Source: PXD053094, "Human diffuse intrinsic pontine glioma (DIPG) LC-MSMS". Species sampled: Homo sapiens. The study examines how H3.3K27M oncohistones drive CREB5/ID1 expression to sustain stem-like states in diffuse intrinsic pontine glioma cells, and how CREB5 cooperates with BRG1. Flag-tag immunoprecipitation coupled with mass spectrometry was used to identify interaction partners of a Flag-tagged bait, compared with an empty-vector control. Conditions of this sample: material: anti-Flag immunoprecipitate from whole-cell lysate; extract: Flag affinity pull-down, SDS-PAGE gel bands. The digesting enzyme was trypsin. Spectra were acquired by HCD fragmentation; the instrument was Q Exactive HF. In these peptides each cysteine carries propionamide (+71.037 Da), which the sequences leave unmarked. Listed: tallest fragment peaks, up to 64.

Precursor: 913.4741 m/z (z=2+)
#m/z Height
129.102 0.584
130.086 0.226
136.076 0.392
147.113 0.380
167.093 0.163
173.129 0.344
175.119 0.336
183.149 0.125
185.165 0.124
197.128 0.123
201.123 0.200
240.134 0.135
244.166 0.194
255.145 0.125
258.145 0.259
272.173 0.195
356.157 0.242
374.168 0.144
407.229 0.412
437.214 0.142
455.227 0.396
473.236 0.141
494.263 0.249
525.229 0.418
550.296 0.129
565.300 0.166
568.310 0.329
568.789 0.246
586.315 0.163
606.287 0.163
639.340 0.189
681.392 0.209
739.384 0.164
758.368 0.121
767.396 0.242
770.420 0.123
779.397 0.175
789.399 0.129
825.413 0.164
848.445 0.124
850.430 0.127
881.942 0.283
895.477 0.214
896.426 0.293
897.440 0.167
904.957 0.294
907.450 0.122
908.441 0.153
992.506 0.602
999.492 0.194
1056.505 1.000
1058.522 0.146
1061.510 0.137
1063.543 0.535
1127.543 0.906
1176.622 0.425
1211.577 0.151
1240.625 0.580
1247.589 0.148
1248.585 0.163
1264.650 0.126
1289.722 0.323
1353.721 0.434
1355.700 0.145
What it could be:
1. GASGTVLLAGSSLM[Oxidation]ASPYK (99%)
Modified residues: oxidation on M14
Elemental formula: C79H132N20O27S
Backbone bonds with an ion: 11 of 18
From protein: Ubinuclein-1 (UBN1, Q9NPG3)
Taxon: Homo sapiens
Measured neutral mass: 1824.934 Da
Fragment matches:
129.102,y1-H2O
130.086,y1-NH3
136.076,Y immonium
147.113,y1
173.129,int. TV-CO
201.123,int. TV
240.134,int. GTV-H2O
258.145,int. GTV
356.157,b5-H2O
374.168,b5
407.229,y3
455.227,b6-H2O
473.236,b6
494.263,y4
565.300,y5
568.310,b7-H2O
586.315,b7
681.392,b8-H2O
825.413,y7
904.957,p-NH3++
992.506,y10-CH4SO
999.492,y9
1056.505,y10
1063.543,y11-CH4SO
1127.543,y11
1176.622,y12-CH4SO
1240.625,y12
1353.721,y13